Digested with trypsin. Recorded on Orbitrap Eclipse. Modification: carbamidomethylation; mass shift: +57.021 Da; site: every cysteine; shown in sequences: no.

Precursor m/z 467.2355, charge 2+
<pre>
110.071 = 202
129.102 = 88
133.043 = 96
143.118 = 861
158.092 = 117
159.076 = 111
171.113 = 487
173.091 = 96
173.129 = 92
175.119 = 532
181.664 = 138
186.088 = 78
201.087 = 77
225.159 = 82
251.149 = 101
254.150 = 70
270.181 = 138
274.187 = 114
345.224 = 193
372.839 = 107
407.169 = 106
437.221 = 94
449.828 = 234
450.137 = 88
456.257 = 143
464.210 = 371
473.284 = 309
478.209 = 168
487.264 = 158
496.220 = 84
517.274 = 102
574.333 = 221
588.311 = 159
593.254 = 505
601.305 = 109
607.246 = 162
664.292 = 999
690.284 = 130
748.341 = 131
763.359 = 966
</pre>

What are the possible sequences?
AVVAESSDR - very strong, 98%

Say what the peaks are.
- y6, 664.29
- y7, 763.36
- a2, 143.12
- y1, 175.12
- y5, 593.25
- b2, 171.11
- y4, 464.21
- b3, 270.18
- y1-NH3, 158.09
- internal-AE-CO, 173.09
- internal-AE, 201.09

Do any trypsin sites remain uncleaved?
Missed cleavages: none.

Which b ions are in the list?
b2 and b3.

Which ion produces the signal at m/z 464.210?
You are looking at y4 at m/z 464.210, which corresponds to the last 4 residues (SSDR), charge 1+.

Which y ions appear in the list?
y1, y4, y5, y6 and y7.